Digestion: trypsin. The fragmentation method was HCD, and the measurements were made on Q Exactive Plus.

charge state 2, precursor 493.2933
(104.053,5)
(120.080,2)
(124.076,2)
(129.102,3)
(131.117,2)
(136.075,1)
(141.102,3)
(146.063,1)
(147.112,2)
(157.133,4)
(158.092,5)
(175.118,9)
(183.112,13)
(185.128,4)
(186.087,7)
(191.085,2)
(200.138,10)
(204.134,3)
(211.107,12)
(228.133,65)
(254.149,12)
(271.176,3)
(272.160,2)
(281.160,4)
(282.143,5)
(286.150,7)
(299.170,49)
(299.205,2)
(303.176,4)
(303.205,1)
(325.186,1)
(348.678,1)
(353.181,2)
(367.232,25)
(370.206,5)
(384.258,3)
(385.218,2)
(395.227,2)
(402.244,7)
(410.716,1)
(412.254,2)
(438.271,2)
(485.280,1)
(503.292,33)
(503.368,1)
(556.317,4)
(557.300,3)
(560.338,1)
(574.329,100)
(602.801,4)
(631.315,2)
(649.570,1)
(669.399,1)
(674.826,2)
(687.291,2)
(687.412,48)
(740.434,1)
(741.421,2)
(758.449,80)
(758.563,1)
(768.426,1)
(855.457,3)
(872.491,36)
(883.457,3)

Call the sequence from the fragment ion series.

With a charge of 2+, the precursor at m/z 493.2933 amounts to 984.572 Da as a neutral molecule.

y ladder, starting at 19.018 for water plus a proton, read from the C-terminus:
y1 175.118: +156.100 = R
y2 303.176: +128.058 = Q
y3 402.244: +99.068 = V
y4 503.292: +101.048 = T
y5 574.329: +71.037 = A
y6 687.412: +113.083 = L/I
y7 758.449: +71.037 = A
y8 872.491: +114.042 = N
Remaining mass between the last y ion and MH+: 113.09 = L/I

Starting from a proton (1.007), the b series reads from the N-terminus:
b2 228.133: +227.126 = possibly A + R, or L/I + N, or Q + V (order not shown)
b3 299.170: +71.037 = A
b4 412.254: +113.084 = L/I

The matched sequence, INALATVQR, has a theoretical mass of 984.572 Da. Caveat: nothing in these steps tells L from I.

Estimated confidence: high
Matched peaks: 175.118 y1+ | 303.176 y2+ | 402.244 y3+ | 503.292 y4+ | 574.329 y5+ | 687.412 y6+ | 758.449 y7+ | 872.491 y8+ | 228.133 b2+ | 299.170 b3+ | 412.254 b4+ | 158.092 y1-NH3+ | 286.150 y2-NH3+ | 385.218 y3-NH3+ | 485.280 y4-H2O+ | 556.317 y5-H2O+ | 557.300 y5-NH3+ | 669.399 y6-H2O+ | 740.434 y7-H2O+ | 741.421 y7-NH3+ | 855.457 y8-NH3+ | 211.107 b2-NH3+ | 281.160 b3-H2O+ | 282.143 b3-NH3+ | 395.227 b4-NH3+ | 200.138 a2+ | 271.176 a3+ | 384.258 a4+ | 157.133 internal AL-CO | 185.128 internal AL | 186.087 internal NA | 254.149 internal ATV-H2O | 272.160 internal ATV | 370.206 internal NALA